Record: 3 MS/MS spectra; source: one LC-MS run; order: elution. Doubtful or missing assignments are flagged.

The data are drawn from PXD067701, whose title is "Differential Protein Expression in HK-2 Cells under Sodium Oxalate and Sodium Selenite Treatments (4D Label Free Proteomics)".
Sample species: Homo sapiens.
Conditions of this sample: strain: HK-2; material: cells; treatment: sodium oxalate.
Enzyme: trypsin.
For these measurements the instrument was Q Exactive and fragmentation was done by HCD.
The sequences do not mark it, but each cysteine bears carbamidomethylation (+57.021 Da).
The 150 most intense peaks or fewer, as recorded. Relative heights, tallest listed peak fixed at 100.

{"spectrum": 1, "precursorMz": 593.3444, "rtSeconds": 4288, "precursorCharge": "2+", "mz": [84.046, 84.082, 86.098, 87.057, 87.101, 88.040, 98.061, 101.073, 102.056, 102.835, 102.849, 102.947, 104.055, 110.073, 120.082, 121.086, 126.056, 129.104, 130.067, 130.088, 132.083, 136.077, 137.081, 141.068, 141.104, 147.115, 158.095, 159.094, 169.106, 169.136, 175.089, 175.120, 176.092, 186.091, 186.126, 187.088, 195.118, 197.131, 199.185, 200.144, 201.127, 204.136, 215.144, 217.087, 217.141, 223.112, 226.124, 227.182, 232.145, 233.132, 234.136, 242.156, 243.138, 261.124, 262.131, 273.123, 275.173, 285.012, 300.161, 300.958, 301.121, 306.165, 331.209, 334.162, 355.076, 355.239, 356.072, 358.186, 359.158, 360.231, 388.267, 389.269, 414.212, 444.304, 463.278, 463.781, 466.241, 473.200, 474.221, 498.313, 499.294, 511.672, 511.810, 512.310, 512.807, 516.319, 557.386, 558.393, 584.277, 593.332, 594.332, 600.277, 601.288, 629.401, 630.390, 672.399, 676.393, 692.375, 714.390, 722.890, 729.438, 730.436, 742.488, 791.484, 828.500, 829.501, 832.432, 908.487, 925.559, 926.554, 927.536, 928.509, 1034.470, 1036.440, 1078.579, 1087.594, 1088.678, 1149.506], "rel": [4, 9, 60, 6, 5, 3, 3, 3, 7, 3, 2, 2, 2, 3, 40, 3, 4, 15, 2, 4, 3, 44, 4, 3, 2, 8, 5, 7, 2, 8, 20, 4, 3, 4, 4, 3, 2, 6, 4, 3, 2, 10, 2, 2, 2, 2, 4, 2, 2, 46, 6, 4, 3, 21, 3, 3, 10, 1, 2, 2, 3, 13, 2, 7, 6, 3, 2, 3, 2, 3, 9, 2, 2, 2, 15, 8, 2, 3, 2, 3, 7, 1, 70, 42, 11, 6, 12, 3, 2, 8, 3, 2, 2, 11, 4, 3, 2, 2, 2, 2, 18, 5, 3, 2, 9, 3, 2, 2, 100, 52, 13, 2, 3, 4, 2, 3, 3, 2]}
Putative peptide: YPPVGDLLVGR, probability 99%
Modified residues: none
Matched intensity: 58%
Peaks accounted for:
* 86.098 = Imm-L/I
* 87.101 = Imm-L/I+i
* 88.040 = Imm-D
* 136.077 = Imm-Y
* 137.081 = Imm-Y+i
* 158.095 = y1-17
* 169.136 = int PV-28
* 175.120 = y1
* 197.131 = int PV
* 232.145 = y2
* 233.132 = a2
* 234.136 = a2+i
* 261.124 = b2
* 262.131 = b2+i
* 331.209 = y3
* 444.304 = y4
* 463.278 = y9^2
* 463.781 = y9^2+i
* 511.810 = y10^2
* 512.310 = y10^2+i
* 557.386 = y5
* 558.393 = y5+i
* 672.399 = y6
* 729.438 = y7
* 730.436 = y7+i
* 828.500 = y8
* 829.501 = y8+i
* 925.559 = y9
* 926.554 = y9+i

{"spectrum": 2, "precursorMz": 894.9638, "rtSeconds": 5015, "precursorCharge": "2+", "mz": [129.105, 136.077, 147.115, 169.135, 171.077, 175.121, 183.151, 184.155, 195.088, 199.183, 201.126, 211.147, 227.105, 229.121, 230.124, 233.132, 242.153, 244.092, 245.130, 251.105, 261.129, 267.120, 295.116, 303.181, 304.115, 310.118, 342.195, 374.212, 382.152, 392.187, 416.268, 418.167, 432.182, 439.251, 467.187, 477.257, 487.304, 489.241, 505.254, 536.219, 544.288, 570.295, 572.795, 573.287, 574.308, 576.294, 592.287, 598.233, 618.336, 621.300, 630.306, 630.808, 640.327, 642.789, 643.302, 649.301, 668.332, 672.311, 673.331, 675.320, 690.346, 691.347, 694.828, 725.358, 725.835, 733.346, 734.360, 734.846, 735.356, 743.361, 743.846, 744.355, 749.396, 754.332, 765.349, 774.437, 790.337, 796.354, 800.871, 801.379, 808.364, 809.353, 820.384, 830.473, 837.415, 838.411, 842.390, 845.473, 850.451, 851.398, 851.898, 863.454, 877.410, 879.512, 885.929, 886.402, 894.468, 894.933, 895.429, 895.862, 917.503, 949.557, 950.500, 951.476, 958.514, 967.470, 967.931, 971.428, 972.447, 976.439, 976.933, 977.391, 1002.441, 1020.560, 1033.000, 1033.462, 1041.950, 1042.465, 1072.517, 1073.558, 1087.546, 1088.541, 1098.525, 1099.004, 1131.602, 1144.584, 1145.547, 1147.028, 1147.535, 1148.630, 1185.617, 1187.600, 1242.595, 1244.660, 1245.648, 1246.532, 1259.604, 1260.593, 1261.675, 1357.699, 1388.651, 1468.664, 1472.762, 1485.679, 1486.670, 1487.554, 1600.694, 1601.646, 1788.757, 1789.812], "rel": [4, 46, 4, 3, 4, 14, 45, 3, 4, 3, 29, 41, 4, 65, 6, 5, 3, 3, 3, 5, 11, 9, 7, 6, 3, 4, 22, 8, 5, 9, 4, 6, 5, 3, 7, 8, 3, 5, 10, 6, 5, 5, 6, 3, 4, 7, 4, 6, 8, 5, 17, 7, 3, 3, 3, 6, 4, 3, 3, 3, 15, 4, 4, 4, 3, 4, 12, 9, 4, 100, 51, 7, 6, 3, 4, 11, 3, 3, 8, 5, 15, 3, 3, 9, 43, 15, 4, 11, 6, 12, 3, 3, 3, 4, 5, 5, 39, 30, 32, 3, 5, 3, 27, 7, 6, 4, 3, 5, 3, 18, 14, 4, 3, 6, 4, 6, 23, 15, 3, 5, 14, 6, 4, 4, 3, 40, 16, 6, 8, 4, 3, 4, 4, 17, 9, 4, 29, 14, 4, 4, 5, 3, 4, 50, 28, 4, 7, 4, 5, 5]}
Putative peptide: STQDLGNDLAGVMALQR, probability 75%
Peaks accounted for:
* 171.077 = b2-18
* 175.121 = y1
* 303.181 = y2
* 416.268 = y3
* 432.182 = b4
* 487.304 = y4
* 618.336 = y5
* 774.437 = y7
* 845.473 = y8
* 885.929 = parent-18^2
* 1072.517 = b11
* 1073.558 = y10
* 1187.600 = y11
* 1244.660 = y12
* 1357.699 = y13
* 1472.762 = y14

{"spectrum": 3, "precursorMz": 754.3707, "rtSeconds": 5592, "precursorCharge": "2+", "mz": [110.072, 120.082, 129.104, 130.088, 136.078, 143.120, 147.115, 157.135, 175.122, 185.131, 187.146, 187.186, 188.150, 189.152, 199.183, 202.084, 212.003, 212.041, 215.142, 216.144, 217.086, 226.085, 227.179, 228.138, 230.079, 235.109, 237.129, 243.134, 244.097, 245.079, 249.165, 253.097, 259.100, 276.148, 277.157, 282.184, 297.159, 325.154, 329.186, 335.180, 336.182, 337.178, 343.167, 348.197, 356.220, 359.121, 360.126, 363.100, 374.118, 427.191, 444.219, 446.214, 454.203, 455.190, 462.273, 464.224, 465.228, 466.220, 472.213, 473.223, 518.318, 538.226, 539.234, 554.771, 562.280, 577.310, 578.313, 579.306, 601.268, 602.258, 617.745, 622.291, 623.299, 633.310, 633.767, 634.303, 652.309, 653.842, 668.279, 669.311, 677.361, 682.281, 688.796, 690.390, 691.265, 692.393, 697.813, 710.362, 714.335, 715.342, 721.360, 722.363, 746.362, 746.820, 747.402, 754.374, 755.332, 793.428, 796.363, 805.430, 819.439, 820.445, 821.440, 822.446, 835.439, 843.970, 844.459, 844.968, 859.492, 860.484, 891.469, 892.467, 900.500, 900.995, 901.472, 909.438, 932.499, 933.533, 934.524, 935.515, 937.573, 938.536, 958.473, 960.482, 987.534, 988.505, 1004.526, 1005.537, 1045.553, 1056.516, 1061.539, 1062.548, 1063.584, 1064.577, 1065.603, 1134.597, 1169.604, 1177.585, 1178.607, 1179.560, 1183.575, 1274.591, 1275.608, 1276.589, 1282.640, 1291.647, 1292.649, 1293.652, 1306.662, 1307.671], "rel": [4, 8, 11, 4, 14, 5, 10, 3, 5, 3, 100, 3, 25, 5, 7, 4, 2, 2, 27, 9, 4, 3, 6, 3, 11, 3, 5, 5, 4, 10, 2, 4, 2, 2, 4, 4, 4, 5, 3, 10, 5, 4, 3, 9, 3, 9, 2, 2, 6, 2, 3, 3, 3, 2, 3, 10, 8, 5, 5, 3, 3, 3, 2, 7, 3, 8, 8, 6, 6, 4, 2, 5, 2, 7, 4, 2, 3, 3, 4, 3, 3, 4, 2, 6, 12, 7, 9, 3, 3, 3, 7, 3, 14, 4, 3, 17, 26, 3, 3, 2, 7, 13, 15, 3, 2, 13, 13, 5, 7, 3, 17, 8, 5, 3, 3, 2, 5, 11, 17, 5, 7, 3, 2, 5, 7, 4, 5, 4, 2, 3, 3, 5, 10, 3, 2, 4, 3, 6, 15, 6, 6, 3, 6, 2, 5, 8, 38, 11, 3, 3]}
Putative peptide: DEEFQILANSWR, probability 35%
Peaks accounted for:
* 120.082 = Imm-F
* 175.122 = y1
* 217.086 = a2
* 245.079 = b2
* 374.118 = b3
* 562.280 = y4
* 633.310 = y5
* 859.492 = y7
* 987.534 = y8
* 1134.597 = y9